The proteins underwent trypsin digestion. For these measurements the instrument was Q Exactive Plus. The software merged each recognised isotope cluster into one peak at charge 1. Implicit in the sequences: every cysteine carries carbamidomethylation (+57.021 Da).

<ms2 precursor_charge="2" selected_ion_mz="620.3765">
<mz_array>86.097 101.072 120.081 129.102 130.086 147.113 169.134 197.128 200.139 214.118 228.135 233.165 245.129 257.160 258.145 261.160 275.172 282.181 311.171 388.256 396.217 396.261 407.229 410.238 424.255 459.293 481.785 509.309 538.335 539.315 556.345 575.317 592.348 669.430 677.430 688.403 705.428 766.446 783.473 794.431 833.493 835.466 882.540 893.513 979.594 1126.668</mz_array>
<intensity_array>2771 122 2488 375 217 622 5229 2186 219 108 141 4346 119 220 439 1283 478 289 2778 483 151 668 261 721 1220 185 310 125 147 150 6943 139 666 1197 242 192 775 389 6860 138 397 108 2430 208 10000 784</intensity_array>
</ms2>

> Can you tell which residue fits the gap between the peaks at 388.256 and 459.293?
The spacing comes out at 71.037. That corresponds to alanine (A), residue mass 71.037.

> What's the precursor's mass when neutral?
Subtract 1.00728 from the m/z and multiply the result by 2: 1238.738 Da.

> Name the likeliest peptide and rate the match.
IFPVNLPALQK (prob. 0.99)

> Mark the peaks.
86.097 → Imm-L/I
101.072 → Imm-Q
120.081 → Imm-F
129.102 → y1-H2O
130.086 → y1-NH3
147.113 → y1
169.134 → int. PV-CO
197.128 → int. PV
200.139 → int. NL-CO
214.118 → int. VN
228.135 → int. NL
233.165 → a2
245.129 → int. FP
257.160 → y2-H2O
258.145 → y2-NH3
261.160 → b2
275.172 → y2
282.181 → int. LPA
311.171 → int. PVN
388.256 → y3
410.238 → int. PALQ
424.255 → int. PVNL
459.293 → y4
481.785 → y9-NH3++
539.315 → y5-NH3
556.345 → y5
592.348 → int. PVNLPA
669.430 → y6
766.446 → y7-NH3
783.473 → y7
835.466 → b8-NH3
882.540 → y8
979.594 → y9
1126.668 → y10

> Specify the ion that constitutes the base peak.
m/z 979.594 represents y9, namely the last 9 residues (PVNLPALQK), charge 1+.

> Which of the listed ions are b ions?
b2.